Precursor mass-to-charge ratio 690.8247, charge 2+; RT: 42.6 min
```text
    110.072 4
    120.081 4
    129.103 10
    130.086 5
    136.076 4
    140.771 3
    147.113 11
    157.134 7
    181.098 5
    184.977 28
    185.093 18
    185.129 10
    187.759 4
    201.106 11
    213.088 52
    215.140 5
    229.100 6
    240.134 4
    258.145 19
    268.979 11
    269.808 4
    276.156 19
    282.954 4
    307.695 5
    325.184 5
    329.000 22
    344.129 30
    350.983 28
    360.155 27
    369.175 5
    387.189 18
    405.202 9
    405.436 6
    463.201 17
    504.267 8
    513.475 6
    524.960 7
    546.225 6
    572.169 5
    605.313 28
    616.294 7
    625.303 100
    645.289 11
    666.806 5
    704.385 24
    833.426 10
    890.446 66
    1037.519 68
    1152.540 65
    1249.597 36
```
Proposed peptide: MPDFGQ[Deamidated]VTVEEK (0.99)
Molecular formula: C60H93N13O22S | Theoretical neutral mass: 1379.6279 Da | Precursor error: +5.0 ppm | Matched intensity: 76% | Bonds covered: 11 of 11 | Observed mass: 1379.635 Da
Fragment annotation:
  147.113 y1
  276.156 y2
  405.202 y3
  504.267 y4
  605.313 y5
  704.385 y6
  833.426 y7
  890.446 y8
  1037.519 y9
  1152.540 y10
  1249.597 y11
  625.303 y11^2
  229.100 b2
  344.129 b3
  129.103 y1-H2O
  130.086 y1-NH3
  258.145 y2-H2O
  387.189 y3-H2O
  616.294 y11-H2O^2
  201.106 a2
  185.093 int PD-CO
  213.088 int PD
  360.155 int PDF
  645.289 int PDFGQ[Deamidated]V
  120.081 imm. F

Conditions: Organism(s): Homo sapiens. Protease for the digest: trypsin. The technique used to fragment the peptides was HCD.